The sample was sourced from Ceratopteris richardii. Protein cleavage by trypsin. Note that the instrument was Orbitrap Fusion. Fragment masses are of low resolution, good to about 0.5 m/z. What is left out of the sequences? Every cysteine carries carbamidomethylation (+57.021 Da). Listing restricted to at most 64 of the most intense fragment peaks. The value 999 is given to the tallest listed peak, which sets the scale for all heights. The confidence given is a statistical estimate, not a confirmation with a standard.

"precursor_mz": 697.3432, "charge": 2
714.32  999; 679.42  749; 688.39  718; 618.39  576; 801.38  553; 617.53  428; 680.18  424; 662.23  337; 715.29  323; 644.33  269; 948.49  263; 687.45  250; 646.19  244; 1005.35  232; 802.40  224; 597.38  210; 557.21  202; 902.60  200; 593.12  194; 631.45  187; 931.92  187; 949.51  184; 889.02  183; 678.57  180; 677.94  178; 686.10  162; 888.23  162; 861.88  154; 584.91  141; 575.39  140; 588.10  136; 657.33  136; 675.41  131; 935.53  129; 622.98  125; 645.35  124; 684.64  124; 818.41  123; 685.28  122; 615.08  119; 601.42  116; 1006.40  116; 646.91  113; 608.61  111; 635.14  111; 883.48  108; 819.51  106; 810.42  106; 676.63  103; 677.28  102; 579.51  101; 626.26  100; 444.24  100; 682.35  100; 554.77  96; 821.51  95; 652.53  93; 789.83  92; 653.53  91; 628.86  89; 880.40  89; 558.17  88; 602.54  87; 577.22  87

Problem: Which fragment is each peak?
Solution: 617.53 y5; 714.32 y6; 801.38 y7; 948.49 y8; 593.12 b6; 662.23 b7-H2O; 1005.35 y9 or b10; 688.39 precursor-H2O^2; 715.29 y6+i; 802.40 y7+i; 949.51 y8+i

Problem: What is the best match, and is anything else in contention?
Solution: LSSTGFSPPMVDR (confident)

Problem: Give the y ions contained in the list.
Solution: y5, y6, y7 and y8.